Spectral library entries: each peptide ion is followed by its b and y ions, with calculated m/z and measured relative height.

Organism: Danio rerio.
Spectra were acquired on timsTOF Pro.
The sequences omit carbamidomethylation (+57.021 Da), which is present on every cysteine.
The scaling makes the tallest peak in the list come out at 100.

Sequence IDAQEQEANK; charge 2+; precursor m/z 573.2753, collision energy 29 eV
- 229.12 (45) (b2)
- 261.16 (65) (y2)
- 300.16 (77) (b3)
- 332.19 (100) (y3)
- 428.21 (42) (b4)
- 461.24 (68) (y4)
- 557.26 (39) (b5)
- 589.29 (40) (y5)
- 685.32 (26) (b6)
- 718.34 (86) (y6)
- 814.36 (17) (b7)
- 846.40 (38) (y7)
- 917.43 (76) (y8)
- 999.44 (20) (b9)
- 1032.46 (26) (y9)

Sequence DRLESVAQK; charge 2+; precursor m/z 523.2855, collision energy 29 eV
- 346.21 (34) (y3)
- 514.26 (29) (b4)
- 532.31 (26) (y5)
- 601.29 (24) (b5)
- 661.35 (21) (y6)
- 700.36 (100) (b6)
- 771.40 (47) (b7)
- 899.46 (49) (b8)

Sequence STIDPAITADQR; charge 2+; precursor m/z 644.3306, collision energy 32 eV
- 303.18 (84) (y2)
- 417.20 (100) (b4)
- 489.24 (16) (y4)
- 585.29 (24) (b6)
- 590.29 (45) (y5)
- 698.37 (20) (b7)
- 774.41 (35) (y7)
- 871.46 (58) (y8)
- 986.49 (53) (y9)
- 1099.57 (24) (y10)

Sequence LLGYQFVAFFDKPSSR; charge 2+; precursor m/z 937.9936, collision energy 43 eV
- 227.18 (11) (b2)
- 262.15 (8) (y2)
- 284.20 (41) (b3)
- 349.18 (4) (y3)
- 446.24 (75) (y4)
- 447.26 (7) (b4)
- 574.33 (15) (y5)
- 575.32 (22) (b5)
- 689.36 (13) (y6)
- 722.39 (9) (b6)
- 821.46 (12) (b7)
- 836.43 (33) (y7)
- 892.49 (14) (b8)
- 983.49 (44) (y8)
- 1039.56 (5) (b9)
- 1054.53 (100) (y9)
- 1153.60 (5) (y10)
- 1186.63 (1) (b10)
- 1300.67 (7) (y11)
- 1301.66 (7) (b11)
- 1428.73 (7) (y12)
- 1429.75 (6) (b12)
- 1648.81 (1) (y14)